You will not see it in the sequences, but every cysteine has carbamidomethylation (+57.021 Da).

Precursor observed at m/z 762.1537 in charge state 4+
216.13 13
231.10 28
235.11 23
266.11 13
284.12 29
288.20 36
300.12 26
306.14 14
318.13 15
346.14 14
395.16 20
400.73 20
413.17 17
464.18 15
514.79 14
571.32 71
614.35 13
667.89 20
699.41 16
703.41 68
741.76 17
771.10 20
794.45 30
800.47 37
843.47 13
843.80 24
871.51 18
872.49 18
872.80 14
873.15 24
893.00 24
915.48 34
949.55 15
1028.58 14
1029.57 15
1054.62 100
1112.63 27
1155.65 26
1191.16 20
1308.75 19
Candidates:
* EATESFASDPILYRPVAVALDTKGPEIR | firm, 99%
Molecular formula: C136H217N35O44 | Error: +1.3 ppm | Intensity explained: 75% | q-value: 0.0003 | Protein match: Pyruvate kinase PKM (Pkm, P52480) | Location: 93-120 | Taxon: Mus musculus | Measured neutral mass: 3044.586 Da
Peak assignments: 288.20: y2 +IR | 571.32: y5 +GPE | 699.41: y6 +K | 800.47: y7 +T | 400.73: y7 2+ | 915.48: y8 +D | 1028.58: y9 +L | 514.79: y9 2+ | 893.00: y16 2+ | 949.55: y17 2+ +L | 1054.62: y19 2+ +PI | 703.41: y19 3+ | 741.76: y20 3+ +D | 1155.65: y21 2+ +S | 1191.16: y22 2+ +A | 794.45: y22 3+ | 843.47: y23 3+ +F | 872.49: y24 3+ +S | 284.12: b3-H2O | 413.17: b4-H2O | 231.10: int TE | 235.11: int SF | 300.12: int SDP | 306.14: int SFA | 318.13: int TES | 843.80: y23 3+ isotope

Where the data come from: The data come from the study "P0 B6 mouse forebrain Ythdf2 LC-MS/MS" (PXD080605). Species of origin: Mus musculus. The study identifies proteins that interact with the m6A reader Ythdf2 in newborn (P0) mouse forebrain, and asks how m6A loss changes these interactions. Forebrain lysates from Mettl14 Nestin-Cre conditional knockout and wild-type mice were immunoprecipitated with an anti-Ythdf2 antibody or with control IgG, and the bound proteins were analysed by LC-MS/MS. Sample conditions: strain: C57BL/6; material: forebrain; time: postnatal day 0; genotype: wild type; treatment: Ythdf2 antibody pull-down; extract: co-immunoprecipitation, in-gel digest. Proteins were digested with trypsin. Measured on Q Exactive Plus (HCD).